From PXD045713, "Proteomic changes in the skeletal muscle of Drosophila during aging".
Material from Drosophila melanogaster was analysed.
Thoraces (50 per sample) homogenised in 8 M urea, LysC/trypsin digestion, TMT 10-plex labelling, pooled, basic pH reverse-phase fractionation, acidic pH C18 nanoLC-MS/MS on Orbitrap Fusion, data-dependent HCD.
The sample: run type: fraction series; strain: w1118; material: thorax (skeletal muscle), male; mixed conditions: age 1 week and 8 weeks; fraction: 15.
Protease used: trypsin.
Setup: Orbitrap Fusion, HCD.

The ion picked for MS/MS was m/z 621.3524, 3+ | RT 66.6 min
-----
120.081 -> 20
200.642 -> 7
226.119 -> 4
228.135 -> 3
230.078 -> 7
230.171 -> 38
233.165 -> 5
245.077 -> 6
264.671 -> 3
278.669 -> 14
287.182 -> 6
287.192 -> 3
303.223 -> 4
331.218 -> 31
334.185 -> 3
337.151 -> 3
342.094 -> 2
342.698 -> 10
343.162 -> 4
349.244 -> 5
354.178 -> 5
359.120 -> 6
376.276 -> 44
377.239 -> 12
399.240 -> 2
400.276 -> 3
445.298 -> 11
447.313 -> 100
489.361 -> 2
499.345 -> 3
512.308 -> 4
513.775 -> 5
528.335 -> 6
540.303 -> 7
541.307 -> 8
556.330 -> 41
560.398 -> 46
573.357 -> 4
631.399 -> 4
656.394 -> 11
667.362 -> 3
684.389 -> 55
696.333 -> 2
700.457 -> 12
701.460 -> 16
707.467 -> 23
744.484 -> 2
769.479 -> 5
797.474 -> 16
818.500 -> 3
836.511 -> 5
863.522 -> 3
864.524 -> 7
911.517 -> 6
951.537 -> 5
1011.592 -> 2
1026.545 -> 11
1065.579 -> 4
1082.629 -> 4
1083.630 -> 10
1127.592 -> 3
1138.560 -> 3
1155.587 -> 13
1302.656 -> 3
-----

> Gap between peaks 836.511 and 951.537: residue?
Between the peaks lies a gap of 115.026, matching aspartate (D), for which the residue mass is 115.027.

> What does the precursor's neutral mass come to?
1861.035 Da, calculated as (m/z − 1.00728) × 3.

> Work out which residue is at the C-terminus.
Residue: lysine (K).

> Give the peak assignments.
y1 at 376.276, y2 at 447.313, y3 at 560.398, y4 at 707.467, y5 at 836.511, y6 at 951.537, y7 at 1065.579, b1 at 331.218, b3 at 556.330, b4 at 684.389, b5 at 797.474, b6 at 911.517, b7 at 1026.545, b8 at 1155.587, b9 at 1302.656, y5-H2O at 818.500, b4-NH3 at 667.362, b8-NH3 at 1138.560, a1 at 303.223, a2 at 400.276, a3 at 528.335, a4 at 656.394, a5 at 769.479, a8 at 1127.592, PQ internal at 226.119, LN internal at 228.135, ND internal at 230.078, DE internal at 245.077, LND internal at 343.162, PQQ internal at 354.178, NDE internal at 359.120, PQQLND internal at 696.333, imm(F) at 120.081, intact tag at 230.171

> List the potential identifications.
[TMT6plex]-TPQQLNDEFIAK[TMT6plex]
Estimated probability: 0.99

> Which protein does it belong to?
N(Alpha)-acetyltransferase 15/16, isoform A (Naa15-16, Q9VWI2), residues 753 to 764.

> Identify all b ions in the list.
b1, b3, b4, b5, b6, b7, b8 and b9.

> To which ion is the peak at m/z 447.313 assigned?
It is y2 at m/z 447.313: the last 2 residues (AK), charge 1+.

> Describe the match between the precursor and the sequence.
The calculated m/z equals 621.3523; accordingly, the error equals +0.1 ppm.